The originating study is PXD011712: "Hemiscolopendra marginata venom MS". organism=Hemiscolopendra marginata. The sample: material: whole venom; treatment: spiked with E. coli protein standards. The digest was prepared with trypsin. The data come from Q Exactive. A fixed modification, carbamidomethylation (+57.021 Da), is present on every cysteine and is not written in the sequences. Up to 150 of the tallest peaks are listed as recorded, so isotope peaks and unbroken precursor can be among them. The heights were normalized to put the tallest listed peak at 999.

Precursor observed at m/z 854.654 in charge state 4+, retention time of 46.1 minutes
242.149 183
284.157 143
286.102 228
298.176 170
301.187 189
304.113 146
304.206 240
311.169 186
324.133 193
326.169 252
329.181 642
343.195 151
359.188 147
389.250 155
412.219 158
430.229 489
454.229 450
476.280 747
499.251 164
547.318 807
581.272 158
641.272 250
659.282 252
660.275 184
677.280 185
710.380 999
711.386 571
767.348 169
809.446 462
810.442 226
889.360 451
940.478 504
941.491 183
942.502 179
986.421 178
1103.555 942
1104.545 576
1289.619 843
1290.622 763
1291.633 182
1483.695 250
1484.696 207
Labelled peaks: 389.250 (y(3) +TLR), 476.280 (y(4) +S), 547.318 (y(5) +A), 710.380 (y(6) +Y), 809.446 (y(7) +V), 940.478 (y(8) +M), 1103.555 (y(9) +Y), 1289.619 (y(10) +W), 1483.695 (y(12) +GH), 329.181 (b(3) +NTL), 430.229 (b(4) +T), 677.280 (b(6) +SC), 889.360 (b(8) +PD), 311.169 (b(3)-H2O), 412.219 (b(4)-H2O), 499.251 (b(5)-H2O), 659.282 (b(6)-H2O), 660.275 (b(6)-NH3), 301.187 (a(3)), 242.149 (internal IQ), 286.102 (internal SES-H2O), 304.113 (internal SES), 326.169 (internal PDI), 359.188 (internal SITG), 454.229 (internal PDIQ), 711.386 (y(6) isotope), 810.442 (y(7) isotope), 1290.622 (y(10) isotope), 1291.633 (y(10) 2nd isotope), 1484.696 (y(12) isotope)
Best hit: NTLTSCPDIQSESITGVEGHWYMVYASTLR 90%
Calculated monoisotopic mass: 3414.5860 Da
Matched intensity: 82%
Observed mass: 3414.587 Da
Termini: one end was not made by the enzyme
Residues whose order the peaks leave open: N1-L3, S5-C6, P7-D8, I9-E18, G19-H20, T28-R30